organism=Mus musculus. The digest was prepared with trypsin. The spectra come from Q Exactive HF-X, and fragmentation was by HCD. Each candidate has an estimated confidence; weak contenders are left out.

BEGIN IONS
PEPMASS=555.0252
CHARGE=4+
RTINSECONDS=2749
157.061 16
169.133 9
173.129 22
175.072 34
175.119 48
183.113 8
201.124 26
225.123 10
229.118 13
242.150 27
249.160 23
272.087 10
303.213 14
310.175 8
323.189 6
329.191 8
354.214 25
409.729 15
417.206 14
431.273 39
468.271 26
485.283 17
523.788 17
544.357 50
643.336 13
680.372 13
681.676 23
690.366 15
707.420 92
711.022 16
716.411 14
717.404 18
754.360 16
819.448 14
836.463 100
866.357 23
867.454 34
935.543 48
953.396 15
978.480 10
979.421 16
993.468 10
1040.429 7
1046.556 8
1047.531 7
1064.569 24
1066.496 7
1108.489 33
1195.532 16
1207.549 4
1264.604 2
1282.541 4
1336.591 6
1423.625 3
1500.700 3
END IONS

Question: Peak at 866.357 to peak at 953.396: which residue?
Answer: Peak-to-peak difference 87.039; matches serine (S), residue mass 87.032.

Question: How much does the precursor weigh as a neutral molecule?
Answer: Mass (neutral) 2216.072 Da, computed as (m/z − 1.00728) × 4.

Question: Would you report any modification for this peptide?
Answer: No, there is none to report.

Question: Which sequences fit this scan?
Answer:
* SSDQERYSSLEVEYLQKR (very high, 99%)

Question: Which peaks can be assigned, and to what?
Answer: [(157.061, "b2-H2O"), (173.129, "int(SL-CO)"), (175.072, "b2"), (175.119, "y1"), (183.113, "int(SL-H2O)"), (201.124, "int(SL)"), (229.118, "int(EV)"), (242.150, "int(LQ)"), (272.087, "b3-H2O"), (303.213, "y2"), (354.214, "y5++"), (409.729, "y6-H2O++"), (431.273, "y3"), (468.271, "y7++"), (523.788, "y8-H2O++"), (544.357, "y4"), (643.336, "y15+++"), (681.676, "y16+++"), (707.420, "y5"), (836.463, "y6"), (866.357, "b7"), (953.396, "b8"), (1040.429, "b9"), (1046.556, "y8-H2O"), (1064.569, "y8")]

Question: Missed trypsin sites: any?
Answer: n = 2; after R6 and K17.

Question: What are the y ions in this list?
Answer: y1, y2, y3, y4, y5, y6, y7, y8, y15 and y16.